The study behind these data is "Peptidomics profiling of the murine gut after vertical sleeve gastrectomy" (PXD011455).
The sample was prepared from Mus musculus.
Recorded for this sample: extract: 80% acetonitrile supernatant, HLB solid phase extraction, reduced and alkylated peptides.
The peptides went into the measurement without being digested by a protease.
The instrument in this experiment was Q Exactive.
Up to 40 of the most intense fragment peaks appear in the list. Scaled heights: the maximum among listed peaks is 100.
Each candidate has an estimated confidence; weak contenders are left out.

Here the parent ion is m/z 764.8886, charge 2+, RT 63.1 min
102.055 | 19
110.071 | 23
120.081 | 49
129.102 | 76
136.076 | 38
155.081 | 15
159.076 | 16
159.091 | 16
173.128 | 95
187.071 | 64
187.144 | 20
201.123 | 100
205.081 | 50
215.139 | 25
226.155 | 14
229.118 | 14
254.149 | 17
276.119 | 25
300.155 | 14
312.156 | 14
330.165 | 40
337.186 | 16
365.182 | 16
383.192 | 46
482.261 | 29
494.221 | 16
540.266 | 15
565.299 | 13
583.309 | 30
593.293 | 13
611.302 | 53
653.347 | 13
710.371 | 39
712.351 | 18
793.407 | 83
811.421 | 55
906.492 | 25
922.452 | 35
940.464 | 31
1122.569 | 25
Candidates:
1) SIEPGVEVEVTIADA | 99%
Modified residues: none | Theoretical neutral mass: 1527.7668 Da | Precursor error: -2.7 ppm | Backbone bonds with an ion: 8 of 14 | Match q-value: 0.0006 | Source protein: Small ribosomal subunit protein uS10 (Rps20, P60867) | Location: 105-119 | Species: Mus musculus | Observed mass: 1527.763 Da
What each peak is:
102.055 | 19 <immonium E>
110.071 | 23 <?>
120.081 | 49 <?>
129.102 | 76 <?>
136.076 | 38 <?>
155.081 | 15 <internal-PG>
159.076 | 16 <?>
159.091 | 16 <?>
173.128 | 95 <a2>
187.071 | 64 <y2-H2O>
187.144 | 20 <internal-TI-CO>
201.123 | 100 <b2>
205.081 | 50 <y2>
215.139 | 25 <internal-TI>
226.155 | 14 <?>
229.118 | 14 <internal-VE>
254.149 | 17 <internal-PGV>
276.119 | 25 <y3>
300.155 | 14 <internal-IAD>
312.156 | 14 <b3-H2O>
330.165 | 40 <b3>
337.186 | 16 <?>
365.182 | 16 <?>
383.192 | 46 <internal-EPGV>
482.261 | 29 <internal-PGVEV>
494.221 | 16 <?>
540.266 | 15 <?>
565.299 | 13 <b6-H2O>
583.309 | 30 <b6>
593.293 | 13 <?>
611.302 | 53 <internal-PGVEVE>
653.347 | 13 <?>
710.371 | 39 <?>
712.351 | 18 <b7>
793.407 | 83 <b8-H2O>
811.421 | 55 <b8>
906.492 | 25 <?>
922.452 | 35 <b9-H2O>
940.464 | 31 <b9>
1122.569 | 25 <b11-H2O>